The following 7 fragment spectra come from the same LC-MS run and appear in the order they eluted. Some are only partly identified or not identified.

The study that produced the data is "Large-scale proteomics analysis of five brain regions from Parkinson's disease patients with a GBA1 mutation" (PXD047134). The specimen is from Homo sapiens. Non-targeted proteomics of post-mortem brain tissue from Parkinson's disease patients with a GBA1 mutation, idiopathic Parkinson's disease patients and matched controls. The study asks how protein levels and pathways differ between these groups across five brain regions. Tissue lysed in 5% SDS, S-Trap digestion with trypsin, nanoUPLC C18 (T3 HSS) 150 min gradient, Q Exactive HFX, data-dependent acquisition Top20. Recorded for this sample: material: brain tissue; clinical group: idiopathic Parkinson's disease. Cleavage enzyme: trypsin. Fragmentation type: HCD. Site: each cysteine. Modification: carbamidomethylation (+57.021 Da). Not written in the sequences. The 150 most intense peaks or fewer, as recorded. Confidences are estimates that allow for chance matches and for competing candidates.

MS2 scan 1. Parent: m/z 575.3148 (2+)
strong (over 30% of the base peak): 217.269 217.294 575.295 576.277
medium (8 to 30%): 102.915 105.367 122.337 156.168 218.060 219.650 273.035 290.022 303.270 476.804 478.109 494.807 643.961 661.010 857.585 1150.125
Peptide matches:
- CGPPKPLPAGR	0.35
Peak identities: 218.060 (b2+)

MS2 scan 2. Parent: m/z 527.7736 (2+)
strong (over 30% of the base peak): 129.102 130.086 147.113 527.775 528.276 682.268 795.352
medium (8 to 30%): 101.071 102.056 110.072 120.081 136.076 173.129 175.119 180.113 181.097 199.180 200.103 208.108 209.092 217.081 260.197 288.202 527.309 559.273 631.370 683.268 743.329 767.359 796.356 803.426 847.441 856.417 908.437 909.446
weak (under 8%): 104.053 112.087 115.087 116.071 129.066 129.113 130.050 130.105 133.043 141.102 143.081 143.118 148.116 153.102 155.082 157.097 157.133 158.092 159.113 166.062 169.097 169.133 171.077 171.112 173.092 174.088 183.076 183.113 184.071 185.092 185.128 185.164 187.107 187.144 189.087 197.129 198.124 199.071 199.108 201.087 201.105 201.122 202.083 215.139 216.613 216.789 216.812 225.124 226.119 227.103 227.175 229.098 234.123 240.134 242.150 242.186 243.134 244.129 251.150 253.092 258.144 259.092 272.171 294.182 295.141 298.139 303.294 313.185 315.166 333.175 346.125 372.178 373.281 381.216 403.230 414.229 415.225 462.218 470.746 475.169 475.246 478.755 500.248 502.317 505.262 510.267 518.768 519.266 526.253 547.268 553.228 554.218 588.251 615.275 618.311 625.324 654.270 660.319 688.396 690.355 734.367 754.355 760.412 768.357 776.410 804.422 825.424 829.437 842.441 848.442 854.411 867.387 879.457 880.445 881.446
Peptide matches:
- QPS(-18.01)EEEIIK	0.65
- QPSE(-18.01)EEIIK	0.15
Positional isomers that this scan does not fully resolve.
Peak identities for the first candidate: 527.775 (precursor++); 147.113 (y1+); 528.276 (precursor++ M+1); 129.102 (y1-H2O+); 795.352 (b7+); 682.268 (b6+); 130.086 (y1-NH3+); 260.197 (y2+); 208.108 (b2-H2O+); 908.437 (b8+); 796.356 (b7+ M+1); 209.092 (b2-NH3+); 683.268 (b6+ M+1); 767.359 (a7+); 102.056 (imm(E)); 199.180 (internal II-CO); 909.446 (b8+ M+1); 631.370 (y5+); 101.071 (a1+); 553.228 (b5+); 880.445 (a8+); 373.281 (y3+); 215.139 (internal EI-CO); 227.175 (internal II); 518.768 (precursor-H2O++); 226.119 (b2+); 148.116 (y1+ M+1); 259.092 (internal EE); 768.357 (a7+ M+1); 243.134 (internal EI); 199.071 (internal S(-18.01)E); 654.270 (a6+); 242.186 (y2-H2O+); 171.077 (internal S(-18.01)E-CO); 198.124 (a2+); 225.124 (internal EI-H2O); 760.412 (y6+); 881.446 (a8+ M+1); 295.141 (b3+); 372.178 (internal EEI); 829.437 (y7+); 519.266 (precursor-H2O++ M+1)

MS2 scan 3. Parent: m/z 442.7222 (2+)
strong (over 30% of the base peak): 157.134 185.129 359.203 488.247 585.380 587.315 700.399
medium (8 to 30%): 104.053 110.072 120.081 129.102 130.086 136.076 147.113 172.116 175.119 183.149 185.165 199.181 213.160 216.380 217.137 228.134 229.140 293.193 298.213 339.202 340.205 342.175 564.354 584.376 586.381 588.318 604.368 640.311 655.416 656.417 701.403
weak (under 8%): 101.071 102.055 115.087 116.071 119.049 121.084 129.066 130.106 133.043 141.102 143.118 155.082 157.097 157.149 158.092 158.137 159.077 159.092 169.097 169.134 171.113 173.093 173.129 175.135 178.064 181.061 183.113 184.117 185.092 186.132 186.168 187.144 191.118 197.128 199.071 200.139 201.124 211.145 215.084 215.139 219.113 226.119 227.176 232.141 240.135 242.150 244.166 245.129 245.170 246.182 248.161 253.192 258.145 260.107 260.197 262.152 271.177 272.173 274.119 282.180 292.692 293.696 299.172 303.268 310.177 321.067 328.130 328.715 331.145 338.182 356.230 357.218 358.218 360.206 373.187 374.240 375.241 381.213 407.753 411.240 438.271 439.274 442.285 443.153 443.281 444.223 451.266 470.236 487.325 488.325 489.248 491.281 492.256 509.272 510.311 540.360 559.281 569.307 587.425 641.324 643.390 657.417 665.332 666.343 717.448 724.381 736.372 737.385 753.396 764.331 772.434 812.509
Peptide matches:
- MLMQAYK	0.90
Monoisotopic mass: 883.4296 Da | Mass error: +0.3 ppm | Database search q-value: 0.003 | Organism: Homo sapiens
Peak identities: 217.137 (a2+); 129.102 (y1-H2O+); 136.076 (imm(Y)); 147.113 (y1+); 104.053 (imm(M)); 640.311 (y5+); 130.086 (y1-NH3+); 101.071 (imm(Q)); 753.396 (y6+); 310.177 (y2+); 736.372 (y6-NH3+); 381.213 (y3+); 245.129 (b2+); 509.272 (y4+); 130.106 (y1-H2O+ M+1)

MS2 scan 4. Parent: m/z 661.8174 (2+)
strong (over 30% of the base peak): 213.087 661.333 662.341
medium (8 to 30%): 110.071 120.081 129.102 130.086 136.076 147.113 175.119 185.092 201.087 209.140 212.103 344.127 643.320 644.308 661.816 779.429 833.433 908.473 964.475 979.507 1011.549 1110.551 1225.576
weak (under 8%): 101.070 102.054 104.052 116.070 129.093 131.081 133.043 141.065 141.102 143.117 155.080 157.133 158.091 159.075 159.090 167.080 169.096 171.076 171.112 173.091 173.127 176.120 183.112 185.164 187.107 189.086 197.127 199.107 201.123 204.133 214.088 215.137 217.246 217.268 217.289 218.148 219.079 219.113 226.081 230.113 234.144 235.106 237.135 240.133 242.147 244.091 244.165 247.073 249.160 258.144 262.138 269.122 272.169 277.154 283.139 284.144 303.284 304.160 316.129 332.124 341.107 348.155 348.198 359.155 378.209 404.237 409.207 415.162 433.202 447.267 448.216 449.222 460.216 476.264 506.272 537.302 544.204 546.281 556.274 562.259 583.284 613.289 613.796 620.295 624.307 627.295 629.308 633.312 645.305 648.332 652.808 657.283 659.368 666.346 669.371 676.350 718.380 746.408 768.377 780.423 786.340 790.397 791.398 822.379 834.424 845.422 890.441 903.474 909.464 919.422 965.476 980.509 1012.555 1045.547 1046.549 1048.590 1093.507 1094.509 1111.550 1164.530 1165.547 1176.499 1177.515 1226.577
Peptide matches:
- PDMAEIEKFDK	0.99
Monoisotopic mass: 1321.6224 Da | Mass error: -1.6 ppm | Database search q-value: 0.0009 | Organism: Homo sapiens
Peak identities: 213.087 (b2+); 129.102 (y1-H2O+); 147.113 (y1+); 661.816 (precursor++); 979.507 (y8+); 120.081 (imm(F)); 344.127 (b3+); 185.092 (a2+); 1225.576 (y10+); 1110.551 (y9+); 130.086 (y1-NH3+); 779.429 (y6+); 908.473 (y7+); 1111.550 (y9+ M+1); 544.204 (b5+); 537.302 (y4+); 980.509 (y8+ M+1); 1226.577 (y10+ M+1); 666.346 (y5+); 409.207 (y3+); 104.052 (imm(M)); 262.138 (y2+); 102.054 (imm(E)); 415.162 (b4+); 613.796 (y10++ M+1); 332.124 (internal MAE); 613.289 (y10++); 214.088 (b2+ M+1); 652.808 (precursor-H2O++); 316.129 (a3+); 786.340 (b7+); 657.283 (b6+); 648.332 (y5-H2O+)

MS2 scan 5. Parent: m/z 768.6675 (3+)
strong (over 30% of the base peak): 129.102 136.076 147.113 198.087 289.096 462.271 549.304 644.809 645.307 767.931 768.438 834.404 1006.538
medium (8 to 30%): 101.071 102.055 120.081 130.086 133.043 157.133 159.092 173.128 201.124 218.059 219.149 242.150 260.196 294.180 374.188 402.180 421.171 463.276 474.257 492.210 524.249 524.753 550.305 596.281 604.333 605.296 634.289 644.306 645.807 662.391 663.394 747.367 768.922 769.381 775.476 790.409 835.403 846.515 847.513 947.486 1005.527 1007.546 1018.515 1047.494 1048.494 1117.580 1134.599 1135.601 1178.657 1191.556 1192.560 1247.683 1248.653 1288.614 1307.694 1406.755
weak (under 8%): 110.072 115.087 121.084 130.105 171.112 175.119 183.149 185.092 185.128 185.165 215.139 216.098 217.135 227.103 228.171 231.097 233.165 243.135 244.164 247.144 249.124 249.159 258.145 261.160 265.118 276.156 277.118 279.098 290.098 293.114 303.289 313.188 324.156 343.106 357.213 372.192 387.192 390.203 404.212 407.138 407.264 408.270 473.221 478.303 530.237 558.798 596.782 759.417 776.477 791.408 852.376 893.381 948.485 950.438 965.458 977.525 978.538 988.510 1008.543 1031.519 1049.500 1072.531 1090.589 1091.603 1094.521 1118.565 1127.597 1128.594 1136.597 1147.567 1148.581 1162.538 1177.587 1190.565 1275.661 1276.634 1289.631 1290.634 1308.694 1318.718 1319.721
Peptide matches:
- EFLESQEDYDPCWSLQEK at M+1	0.90
Monoisotopic mass: 2301.9736 Da | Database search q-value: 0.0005 | Organism: Homo sapiens
Peak identities: 129.102 (y1-H2O+); 136.076 (imm(Y)); 147.113 (y1+); 120.081 (imm(F)); 1047.494 (y8+); 524.249 (y8++); 101.071 (imm(Q)); 1048.494 (y8+ M+1); 790.409 (y6+); 102.055 (a1+); 130.086 (y1-NH3+); 159.092 (imm(W)); 604.333 (y5+); 133.043 (imm(C(cam))); 524.753 (y8++ M+1); 277.118 (b2+); 950.438 (y7+); 791.408 (y6+ M+1); 276.156 (y2+); 130.105 (y1-H2O+ M+1); 372.192 (b3-H2O+); 249.124 (a2+); 121.084 (imm(F) M+1); 258.145 (y2-H2O+); 404.212 (y3+); 1049.500 (y8+ M+2); 390.203 (b3+)

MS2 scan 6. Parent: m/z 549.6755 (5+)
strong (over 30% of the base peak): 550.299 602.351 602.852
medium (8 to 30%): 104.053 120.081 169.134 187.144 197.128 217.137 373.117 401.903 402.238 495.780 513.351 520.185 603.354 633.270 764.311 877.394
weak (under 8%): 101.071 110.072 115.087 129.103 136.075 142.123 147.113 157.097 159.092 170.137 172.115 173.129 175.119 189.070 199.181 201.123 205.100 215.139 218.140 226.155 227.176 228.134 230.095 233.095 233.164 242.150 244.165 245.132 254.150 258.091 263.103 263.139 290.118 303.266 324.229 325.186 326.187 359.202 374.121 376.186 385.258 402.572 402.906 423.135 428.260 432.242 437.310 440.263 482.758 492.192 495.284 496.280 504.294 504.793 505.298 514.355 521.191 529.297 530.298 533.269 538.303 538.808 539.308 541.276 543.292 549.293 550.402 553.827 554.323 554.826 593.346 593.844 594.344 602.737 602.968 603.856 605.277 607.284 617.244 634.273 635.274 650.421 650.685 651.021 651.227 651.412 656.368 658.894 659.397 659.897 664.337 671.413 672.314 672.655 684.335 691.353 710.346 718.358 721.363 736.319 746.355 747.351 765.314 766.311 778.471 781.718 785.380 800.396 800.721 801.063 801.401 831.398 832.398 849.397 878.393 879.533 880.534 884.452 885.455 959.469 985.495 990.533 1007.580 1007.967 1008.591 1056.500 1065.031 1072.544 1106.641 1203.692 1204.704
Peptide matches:
- ITMGTLLNSDRDHAFLQFHN(+0.98)STPK	0.85
Monoisotopic mass: 2743.3388 Da | Mass error: +0.8 ppm | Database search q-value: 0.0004 | Organism: Homo sapiens
Peak identities: 120.081 (imm(F)); 187.144 (a2+); 197.128 (b2-H2O+); 104.053 (imm(M)); 215.139 (b2+); 244.165 (y2+); 129.103 (y1-H2O+); 110.072 (imm(H)); 101.071 (imm(Q)); 884.452 (b16-H2O++); 800.721 (b21+++); 147.113 (y1+); 684.335 (y6+); 1007.967 (y17++); 432.242 (y4+); 831.398 (y7+); 800.396 (y21+++); 1072.544 (y9+); 672.314 (y17+++); 959.469 (y8+); 226.155 (y2-H2O+); 832.398 (y7+ M+1)

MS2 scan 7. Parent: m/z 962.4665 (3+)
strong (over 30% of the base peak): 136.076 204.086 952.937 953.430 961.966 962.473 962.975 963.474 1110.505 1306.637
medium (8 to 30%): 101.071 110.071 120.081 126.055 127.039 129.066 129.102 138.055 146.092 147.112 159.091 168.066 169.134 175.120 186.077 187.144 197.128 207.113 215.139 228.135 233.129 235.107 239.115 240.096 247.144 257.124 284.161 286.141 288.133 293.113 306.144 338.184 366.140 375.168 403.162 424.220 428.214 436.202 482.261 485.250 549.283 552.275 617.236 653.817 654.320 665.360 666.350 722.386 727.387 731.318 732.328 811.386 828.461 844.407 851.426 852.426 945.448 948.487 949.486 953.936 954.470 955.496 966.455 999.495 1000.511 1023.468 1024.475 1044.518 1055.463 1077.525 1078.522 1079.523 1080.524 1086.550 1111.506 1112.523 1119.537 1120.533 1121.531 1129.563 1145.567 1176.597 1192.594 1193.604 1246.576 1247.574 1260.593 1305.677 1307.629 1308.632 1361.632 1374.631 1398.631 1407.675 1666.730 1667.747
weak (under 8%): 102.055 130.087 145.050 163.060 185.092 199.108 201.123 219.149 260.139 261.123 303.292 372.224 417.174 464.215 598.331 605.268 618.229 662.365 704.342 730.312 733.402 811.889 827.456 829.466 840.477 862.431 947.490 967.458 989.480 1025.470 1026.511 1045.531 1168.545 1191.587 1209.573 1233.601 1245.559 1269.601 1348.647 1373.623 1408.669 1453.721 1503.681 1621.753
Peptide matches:
- AYAASPTSITVTWETPVSGN(+0.98)GEIQNYK	0.98
Monoisotopic mass: 2884.3767 Da | Mass error: +0.3 ppm | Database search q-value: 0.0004 | Organism: Homo sapiens
Peak identities: 1306.637 (y12+); 136.076 (imm(Y)); 1110.505 (y10+); 306.144 (b3+); 1023.468 (y9+); 1111.506 (y10+ M+1); 235.107 (b2+); 159.091 (imm(W)); 653.817 (y12++); 851.426 (y7+); 654.320 (y12++ M+1); 147.112 (y1+); 966.455 (y8+); 207.113 (a2+); 1024.475 (y9+ M+1); 101.071 (imm(Q)); 129.102 (y1-H2O+); 552.275 (y4+); 665.360 (y5+); 286.141 (internal SPT); 852.426 (y7+ M+1); 284.161 (internal PVS); 288.133 (b3-H2O+); 424.220 (y3+); 428.214 (internal GEIQ); 1407.675 (y13+); 1209.573 (y11+); 1408.669 (y13+ M+1); 862.431 (b9+); 704.342 (y13++); 102.055 (imm(E)); 967.458 (y8+ M+1); 1025.470 (y9+ M+2); 464.215 (b5+); 130.087 (y1-NH3+); 417.174 (internal TWE)